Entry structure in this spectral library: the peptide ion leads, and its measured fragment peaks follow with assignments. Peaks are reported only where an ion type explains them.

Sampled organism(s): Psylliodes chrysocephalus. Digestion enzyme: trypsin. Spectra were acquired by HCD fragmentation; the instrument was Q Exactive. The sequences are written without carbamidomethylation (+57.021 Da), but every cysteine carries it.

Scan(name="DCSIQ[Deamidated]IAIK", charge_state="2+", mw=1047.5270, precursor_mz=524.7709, moz=[84.081, 86.097, 88.040, 129.102, 130.087, 147.113, 248.070, 260.197, 276.065, 314.171, 330.166, 331.234, 345.086, 363.095, 427.254, 443.248, 444.318, 573.359, 686.450, 773.486, 902.425], h=[13, 100, 11, 29, 16, 43, 21, 14, 32, 7, 7, 18, 8, 6, 8, 6, 12, 26, 16, 29, 13], annotation=["K-NH3 immonium", "L/I immonium", "a1", "y1-H2O", "y1-NH3", "y1", "a2", "y2", "b2", "Q[Deamidated]IA internal", "SIQ[Deamidated] internal", "y3", "b3-H2O", "b3", "IQ[Deamidated]IA internal", "SIQ[Deamidated]I internal", "y4", "y5", "y6", "y7", "b8"])
Confidence: almost certain, 99%

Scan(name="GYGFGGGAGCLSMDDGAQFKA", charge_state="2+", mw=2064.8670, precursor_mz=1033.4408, moz=[177.102, 193.097, 200.138, 205.098, 218.150, 221.092, 243.107, 257.123, 262.118, 276.170, 278.113, 319.139, 365.218, 397.186, 402.178, 425.180, 454.209, 475.266, 476.247, 482.204, 493.278, 521.215, 564.311, 578.236, 621.338, 639.283, 649.274, 667.283, 706.292, 736.363, 792.838, 821.350, 851.386, 866.319, 894.886, 914.384, 923.392, 979.403, 982.431, 1024.449, 1024.934, 1052.431, 1069.460, 1084.449, 1182.542, 1342.571, 1399.597, 1470.639, 1527.661, 1584.691, 1641.702, 1683.656], h=[15, 34, 6, 5, 45, 38, 5, 6, 4, 32, 75, 5, 42, 35, 11, 6, 23, 6, 16, 4, 24, 6, 13, 17, 58, 19, 43, 12, 17, 43, 6, 14, 44, 5, 7, 6, 16, 12, 41, 15, 16, 4, 100, 4, 40, 29, 89, 22, 39, 38, 71, 5], annotation=["GF-CO internal", "a2", "y2-H2O", "GF internal", "y2", "b2", "GGGA internal", "GAQ internal", "GFG internal", "FK internal", "b3", "GFGG internal", "y3", "a4", "AGCL internal", "b4", "a5", "y4-H2O", "y4-NH3", "b5", "y4", "b6-H2O", "y5", "b7-H2O", "y6", "a8", "b8-H2O", "b8", "b9-H2O", "y7", "y16++", "y17++", "y8", "b10-H2O", "y18++", "y19-H2O++", "y19++", "b11-H2O", "y9", "precursor-H2O++", "precursor-NH3++", "y10-NH3", "y10", "b12", "y11", "y12", "y13", "y14", "y15", "y16", "y17", "b18-H2O"])
Confidence: almost certain, 99%